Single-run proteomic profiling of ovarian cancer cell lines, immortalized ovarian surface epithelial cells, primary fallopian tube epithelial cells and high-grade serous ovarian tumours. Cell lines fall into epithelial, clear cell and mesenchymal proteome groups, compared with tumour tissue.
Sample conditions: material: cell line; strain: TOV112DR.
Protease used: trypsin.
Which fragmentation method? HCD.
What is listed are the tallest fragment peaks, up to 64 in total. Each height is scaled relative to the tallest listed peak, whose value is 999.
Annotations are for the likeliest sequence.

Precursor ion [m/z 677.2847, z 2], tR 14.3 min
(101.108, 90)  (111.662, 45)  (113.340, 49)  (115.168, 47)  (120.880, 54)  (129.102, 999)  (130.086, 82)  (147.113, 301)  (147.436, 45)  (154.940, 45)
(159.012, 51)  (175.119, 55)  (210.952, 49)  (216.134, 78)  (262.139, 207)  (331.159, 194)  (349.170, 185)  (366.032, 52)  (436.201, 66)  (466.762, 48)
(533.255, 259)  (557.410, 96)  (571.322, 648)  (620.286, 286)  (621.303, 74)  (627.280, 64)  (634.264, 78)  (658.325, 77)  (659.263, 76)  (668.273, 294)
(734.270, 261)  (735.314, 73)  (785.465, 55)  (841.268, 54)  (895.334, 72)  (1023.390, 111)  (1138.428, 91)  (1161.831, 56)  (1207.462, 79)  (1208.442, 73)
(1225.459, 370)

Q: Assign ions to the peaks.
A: {"y1": 147.113, "y2": 262.139, "y3": 349.170, "y4": 436.201, "y5": 533.255, "y6": 620.286, "y7": 735.314, "y8": 895.334, "y10": 1023.390, "y11": 1138.428, "y12": 1225.459, "b2": 216.134, "b3": 331.159, "b7": 734.270, "b12": 1207.462, "y1-H2O": 129.102, "y1-NH3": 130.086, "y12-NH3": 1208.442, "a1": 101.108, "parent-H2O^2+": 668.273}

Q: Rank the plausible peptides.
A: KSDGAC(cam)DSPSSDK
Assignment confidence: firm, 99%